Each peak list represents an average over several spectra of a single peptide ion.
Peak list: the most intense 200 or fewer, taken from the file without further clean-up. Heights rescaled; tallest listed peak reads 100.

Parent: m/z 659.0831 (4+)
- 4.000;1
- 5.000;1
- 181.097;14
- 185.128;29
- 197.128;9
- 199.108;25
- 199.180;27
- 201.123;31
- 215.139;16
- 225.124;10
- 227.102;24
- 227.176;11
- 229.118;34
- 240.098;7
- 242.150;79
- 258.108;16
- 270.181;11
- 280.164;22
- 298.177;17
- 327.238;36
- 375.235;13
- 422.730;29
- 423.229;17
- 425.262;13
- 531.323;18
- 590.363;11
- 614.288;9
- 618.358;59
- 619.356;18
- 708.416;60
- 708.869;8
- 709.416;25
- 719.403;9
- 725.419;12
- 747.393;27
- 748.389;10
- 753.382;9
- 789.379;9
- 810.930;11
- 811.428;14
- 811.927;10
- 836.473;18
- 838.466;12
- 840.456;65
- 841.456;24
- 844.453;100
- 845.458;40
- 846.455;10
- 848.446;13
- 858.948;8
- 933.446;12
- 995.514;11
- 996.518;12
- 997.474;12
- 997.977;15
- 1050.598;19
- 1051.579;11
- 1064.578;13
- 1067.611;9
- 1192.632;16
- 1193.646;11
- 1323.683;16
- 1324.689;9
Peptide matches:
  GLVELQEWFDRQHFEESSLRK (probable, 90%)
Modified residues: none
Elemental formula: C118H177N33O36
Monoisotopic mass: 2632.3034 Da
Bond coverage: 7 of 20
Source protein: Type I restriction enzyme EcoKI endonuclease subunit (hsdR, P08956)
Organism: Escherichia coli
Residues the ladder does not order: G1-V3, E4-Q6, E7-D10, R11-H13, S17-K21
Matched peaks: 270.181: b3, 590.363: y5, 708.869: y11++, 719.403: y6, 848.446: y7, 995.514: y8, 996.518: y8 isotope, 997.474: y15++, 997.977: y15++ isotope

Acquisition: The material is from Escherichia coli. Fragmentation = HCD.